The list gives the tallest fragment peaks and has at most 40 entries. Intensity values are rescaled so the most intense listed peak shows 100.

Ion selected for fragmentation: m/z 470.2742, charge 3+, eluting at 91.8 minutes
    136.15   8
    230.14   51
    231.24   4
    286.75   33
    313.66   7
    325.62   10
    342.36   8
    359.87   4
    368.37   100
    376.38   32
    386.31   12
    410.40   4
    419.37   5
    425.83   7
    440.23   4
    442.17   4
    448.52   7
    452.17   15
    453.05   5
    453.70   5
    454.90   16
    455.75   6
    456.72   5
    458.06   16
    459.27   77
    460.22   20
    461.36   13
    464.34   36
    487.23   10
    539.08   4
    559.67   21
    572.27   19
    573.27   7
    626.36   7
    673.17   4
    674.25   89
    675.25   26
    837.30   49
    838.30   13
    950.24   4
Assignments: 376.38 is y1+, 410.40 is b5++, 425.83 is y5++, 440.23 is b2-H2O+, 458.06 is b6-H2O++ or b2+, 464.34 is precursor-H2O+++
Candidate peptides:
- [TMT6plex]-EVTMELTK[TMT6plex]	0.45

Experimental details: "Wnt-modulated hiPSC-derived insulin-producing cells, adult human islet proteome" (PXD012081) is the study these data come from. The biological source of the sample is Homo sapiens. The sample: run type: fraction series; material: hiPSC-derived pancreatic endocrine cells and adult pancreatic islets (mixed in TMT pool); extract: basic pH reversed-phase peptide fraction. Digestion of the proteins employed trypsin. The mass spectrometer used was Orbitrap Fusion, with CID as the fragmentation method. Fragment m/z values are accurate only to about 0.5.